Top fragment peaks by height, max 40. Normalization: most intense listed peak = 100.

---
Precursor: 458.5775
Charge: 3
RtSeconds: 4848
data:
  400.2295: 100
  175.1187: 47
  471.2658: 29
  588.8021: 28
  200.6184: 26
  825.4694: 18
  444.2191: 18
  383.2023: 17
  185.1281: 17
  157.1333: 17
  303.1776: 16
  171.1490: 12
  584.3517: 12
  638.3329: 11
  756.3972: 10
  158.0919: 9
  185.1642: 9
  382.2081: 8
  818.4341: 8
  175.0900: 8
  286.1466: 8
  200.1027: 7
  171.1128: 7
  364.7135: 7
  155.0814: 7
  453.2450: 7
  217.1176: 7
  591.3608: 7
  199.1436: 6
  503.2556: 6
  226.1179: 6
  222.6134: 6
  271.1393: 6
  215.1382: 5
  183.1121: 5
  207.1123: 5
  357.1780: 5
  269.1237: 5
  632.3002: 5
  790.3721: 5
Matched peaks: [(175.1187, "y1 +R"), (303.1776, "y3 +GA"), (400.2295, "y4 +P"), (200.6184, "y4^2"), (471.2658, "y5 +A"), (584.3517, "y6 +L"), (756.3972, "y8 +GD"), (185.1281, "b2 +LA"), (790.3721, "b9"), (158.0919, "y1-17"), (383.2023, "y4-17"), (453.2450, "b6-18"), (157.1333, "a2"), (155.0814, "internal PG"), (200.1027, "internal AAG"), (226.1179, "internal APG"), (271.1393, "internal AAGA"), (357.1780, "internal GDLA")]
Ranking: {"LAAGASFGDLAPGAR": 0.99}
Molecular formula: C60H96N18O19 | Theoretical neutral mass: 1372.7099 Da | Precursor error: +0.6 ppm | Share of listed intensity explained: 63% | Species: Ruegeria pomeroyi | Neutral mass: 1372.711 Da | Order not fixed by the main ion series: L1-A2, A3-F7, G8-D9, G13-A14

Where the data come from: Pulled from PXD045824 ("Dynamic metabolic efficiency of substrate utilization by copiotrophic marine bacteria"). Species listed for the study: Alteromonas macleodii and Ruegeria pomeroyi DSS-3. Recorded for this sample: strain: DSS-3; material: cells; medium: acetate. The protease used was trypsin. Instrument = Orbitrap Fusion.